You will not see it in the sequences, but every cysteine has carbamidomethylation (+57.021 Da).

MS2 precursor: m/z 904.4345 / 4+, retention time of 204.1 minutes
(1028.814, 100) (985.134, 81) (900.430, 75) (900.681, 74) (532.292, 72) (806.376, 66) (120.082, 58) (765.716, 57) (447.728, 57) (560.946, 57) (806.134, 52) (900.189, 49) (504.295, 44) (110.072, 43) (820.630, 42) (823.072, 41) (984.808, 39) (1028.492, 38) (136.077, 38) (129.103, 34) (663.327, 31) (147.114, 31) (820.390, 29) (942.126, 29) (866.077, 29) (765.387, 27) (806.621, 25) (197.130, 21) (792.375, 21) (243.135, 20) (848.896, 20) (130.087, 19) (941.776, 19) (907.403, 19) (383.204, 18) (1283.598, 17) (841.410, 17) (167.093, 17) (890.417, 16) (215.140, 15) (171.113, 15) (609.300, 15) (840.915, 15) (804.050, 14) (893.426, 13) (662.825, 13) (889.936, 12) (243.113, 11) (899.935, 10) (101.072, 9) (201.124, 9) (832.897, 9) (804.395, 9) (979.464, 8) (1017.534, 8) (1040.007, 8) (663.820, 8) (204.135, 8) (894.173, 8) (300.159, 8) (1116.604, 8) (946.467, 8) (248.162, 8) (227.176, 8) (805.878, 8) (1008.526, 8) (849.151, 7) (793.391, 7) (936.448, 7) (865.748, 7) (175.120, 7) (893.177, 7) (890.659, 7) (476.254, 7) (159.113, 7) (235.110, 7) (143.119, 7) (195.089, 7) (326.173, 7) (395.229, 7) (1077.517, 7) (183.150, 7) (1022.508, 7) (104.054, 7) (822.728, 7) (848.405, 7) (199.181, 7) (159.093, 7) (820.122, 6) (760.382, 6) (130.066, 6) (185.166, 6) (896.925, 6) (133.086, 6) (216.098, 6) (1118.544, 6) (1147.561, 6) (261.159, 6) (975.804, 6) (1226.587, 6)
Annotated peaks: 175.120 = y1; 609.300 = y5; 765.387 = y6; 383.204 = y6++; 447.728 = y7++; 662.825 = y11++; 840.915 = y14++; 560.946 = y14+++; 1147.561 = y20++; 822.728 = y22+++; 865.748 = y23+++; 941.776 = y25+++; 984.808 = y26+++; 1028.492 = y27+++; 848.405 = y30++++; 395.229 = b4; 532.292 = b5; 663.327 = b6; 792.375 = b7; 907.403 = b8; 946.467 = y16-NH3++; 197.130 = a2; 504.295 = a5; 899.935 = precursor-H2O++++; 300.159 = internal-LEG; 101.072 = immonium Q; 104.054 = immonium M; 110.072 = immonium H; 136.077 = immonium Y; 841.410 = y14++ isotope; 985.134 = y26+++ isotope
Match: (pyro)-QLLGHMEDLEGDAQSVLDARELGMEERPYSSR (high)
Chemical formula: C151H240N44O55S2; Calculated mass: 3613.6777 Da; Share of listed intensity explained: 38%; Protein's organism: Homo sapiens; Neutral mass: 3613.709 Da; Residues the ladder does not order: Q1-L2, L3-G4, G11-D12, A13-D18, A19-E21, L22-E25, P28-S31

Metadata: Sampled organism(s): Homo sapiens. Proteins analysed by LC-MS/MS on a Q Exactive. Experimental condition: method: Q Exactive, LC-MS/MS. The protease here was trypsin. How were the ions fragmented? By HCD.